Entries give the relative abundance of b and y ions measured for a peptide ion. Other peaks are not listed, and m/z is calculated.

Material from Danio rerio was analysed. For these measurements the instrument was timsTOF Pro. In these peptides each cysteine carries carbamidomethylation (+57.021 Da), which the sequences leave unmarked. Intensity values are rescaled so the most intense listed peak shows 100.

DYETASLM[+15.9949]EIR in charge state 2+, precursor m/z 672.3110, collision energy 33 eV
[279.098] 19 b2, [288.203] 15 y2, [408.140] 69 b3, [417.246] 17 y3, [509.188] 7 b4, [564.281] 22 y4
[580.225] 27 b5, [667.257] 7 b6, [677.365] 16 y5, [764.397] 13 y6, [835.434] 33 y7, [936.482] 100 y8
[1056.419] 15 b9, [1065.525] 32 y9

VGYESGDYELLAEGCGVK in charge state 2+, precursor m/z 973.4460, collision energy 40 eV
[303.203] 68 y3, [320.160] 82 b3, [449.203] 68 b4, [463.233] 38 y4, [520.255] 61 y5, [536.235] 34 b5
[593.257] 80 b6, [649.297] 70 y6, [708.284] 100 b7, [720.334] 54 y7, [833.419] 32 y8, [871.347] 13 b8
[946.503] 38 y9, [1000.389] 20 b9, [1075.545] 62 y10, [1113.474] 32 b10, [1297.595] 15 b12, [1353.635] 80 y12

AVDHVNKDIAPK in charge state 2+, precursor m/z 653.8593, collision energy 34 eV
[244.166] 84 y2, [286.140] 23 b3, [315.203] 81 y3, [423.199] 86 b4, [428.287] 100 y4, [522.267] 65 b5
[543.314] 22 y5, [636.310] 30 b6, [671.409] 20 y6, [764.405] 15 b7, [785.452] 60 y7, [879.432] 58 b8
[884.520] 35 y8, [992.516] 21 b9, [1021.579] 15 y9, [1063.553] 19 b10, [1136.606] 4 y10

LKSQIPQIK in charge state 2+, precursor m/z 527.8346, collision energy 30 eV
[260.197] 89 y2, [329.218] 32 b3, [388.255] 67 y3, [457.277] 69 b4, [485.308] 100 y4, [570.361] 33 b5
[598.392] 97 y5, [726.451] 81 y6, [795.472] 27 b7, [813.483] 18 y7

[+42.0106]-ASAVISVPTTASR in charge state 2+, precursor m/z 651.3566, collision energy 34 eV
[272.124] 33 b3, [333.188] 10 y3, [371.193] 56 b4, [434.236] 8 y4, [484.277] 20 b5, [535.283] 8 y5
[571.309] 9 b6, [632.336] 100 y6, [731.405] 31 y7, [818.437] 68 y8, [931.521] 32 y9, [1030.589] 26 y10
[1101.626] 12 y11

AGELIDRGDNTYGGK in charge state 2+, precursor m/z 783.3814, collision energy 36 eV
[258.108] 80 b3, [261.156] 73 y3, [371.193] 42 b4, [424.219] 95 y4, [484.277] 18 b5, [525.267] 40 y5
[599.304] 22 b6, [639.310] 91 y6, [755.405] 44 b7, [811.358] 87 y8, [812.426] 18 b8, [927.453] 16 b9
[967.459] 18 y9, [1041.496] 18 b10, [1195.570] 20 y11, [1305.607] 100 b12, [1362.628] 78 b13

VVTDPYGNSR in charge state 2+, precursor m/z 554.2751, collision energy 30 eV
[300.192] 6 b3, [376.194] 12 y3, [415.219] 37 b4, [433.215] 16 y4, [596.279] 30 y5, [675.335] 42 b6
[693.331] 100 y6, [808.358] 22 y7, [909.406] 24 y8, [1008.474] 5 y9

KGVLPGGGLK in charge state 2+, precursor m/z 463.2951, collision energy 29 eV
[260.197] 12 y2, [285.192] 9 b3, [317.218] 8 y3, [374.240] 29 y4, [398.276] 14 b4, [431.261] 15 y5
[495.329] 6 b5, [528.314] 100 y6, [552.350] 5 b6, [609.372] 8 b7, [641.398] 18 y7, [666.393] 15 b8
[740.466] 7 y8, [779.477] 6 b9, [797.488] 11 y9

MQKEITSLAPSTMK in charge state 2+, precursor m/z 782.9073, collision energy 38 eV
[260.106] 13 b2, [278.153] 16 y2, [379.201] 6 y3, [388.201] 17 b3, [466.233] 4 y4, [517.244] 82 b4
[563.286] 100 y5, [630.328] 43 b5, [634.323] 60 y6, [731.376] 18 b6, [747.407] 21 y7, [818.408] 11 b7
[834.439] 38 y8, [931.492] 7 b8, [935.487] 47 y9, [1002.529] 17 b9, [1048.571] 45 y10, [1099.582] 2 b10
[1177.613] 8 y11, [1186.614] 4 b11, [1287.661] 2 b12, [1305.708] 8 y12